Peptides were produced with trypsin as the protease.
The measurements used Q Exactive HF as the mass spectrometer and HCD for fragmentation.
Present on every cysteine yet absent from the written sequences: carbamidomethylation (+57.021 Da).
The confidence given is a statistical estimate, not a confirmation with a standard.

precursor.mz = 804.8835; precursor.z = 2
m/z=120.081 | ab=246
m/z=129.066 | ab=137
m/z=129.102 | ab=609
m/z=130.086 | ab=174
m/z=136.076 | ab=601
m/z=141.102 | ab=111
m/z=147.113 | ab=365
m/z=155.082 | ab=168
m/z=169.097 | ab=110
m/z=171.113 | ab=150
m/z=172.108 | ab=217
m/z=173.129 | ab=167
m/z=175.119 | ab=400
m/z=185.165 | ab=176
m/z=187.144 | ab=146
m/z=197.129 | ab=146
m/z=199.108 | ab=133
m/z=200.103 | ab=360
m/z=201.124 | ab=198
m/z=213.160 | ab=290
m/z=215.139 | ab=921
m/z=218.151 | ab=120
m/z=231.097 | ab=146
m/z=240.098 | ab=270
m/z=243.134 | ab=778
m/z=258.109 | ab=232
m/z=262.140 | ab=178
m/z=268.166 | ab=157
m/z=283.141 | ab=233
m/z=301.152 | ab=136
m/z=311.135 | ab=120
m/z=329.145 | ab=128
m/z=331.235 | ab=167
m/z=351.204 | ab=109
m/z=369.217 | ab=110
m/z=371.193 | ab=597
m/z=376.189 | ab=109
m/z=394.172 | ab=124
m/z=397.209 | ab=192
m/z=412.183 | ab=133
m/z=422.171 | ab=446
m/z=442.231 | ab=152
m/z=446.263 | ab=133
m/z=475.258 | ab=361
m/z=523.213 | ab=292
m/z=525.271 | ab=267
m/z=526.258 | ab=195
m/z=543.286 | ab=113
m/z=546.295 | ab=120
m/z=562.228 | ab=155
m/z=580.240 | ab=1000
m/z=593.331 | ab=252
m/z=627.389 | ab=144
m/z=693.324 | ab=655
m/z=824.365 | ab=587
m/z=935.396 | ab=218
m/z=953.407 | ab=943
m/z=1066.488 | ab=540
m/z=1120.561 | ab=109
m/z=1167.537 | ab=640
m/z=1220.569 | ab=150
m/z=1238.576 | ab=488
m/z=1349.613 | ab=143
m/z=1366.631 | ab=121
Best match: LEQATLEMLGTCDK, probability 0.50 / LEQATIEMLGTCDK, probability 0.50
I/L variants: identical fragment masses.
Observed mass: 1607.752 Da
Ions assigned, assuming the first:
y5	580.240
y8	953.407
a2	215.139
b2	243.134
y6	693.324
y10	1167.537
y1-H2O	129.102
b3	371.193
y7	824.365
y9	1066.488
y11	1238.576
y3	422.171
y1	147.113
int. QA	200.103
int. EQ-H2O	240.098
b5-H2O	525.271
int. QAT-H2O	283.141
int. EQ	258.109
y8-H2O	935.396
int. QA-CO	172.108
y2	262.140
y1-NH3	130.086
y5-H2O	562.228
b4	442.231
y11-H2O	1220.569
int. LG	171.113
y12-NH3	1349.613
int. QAT	301.152
int. EQA	329.145
y12	1366.631
int. EQA-H2O	311.135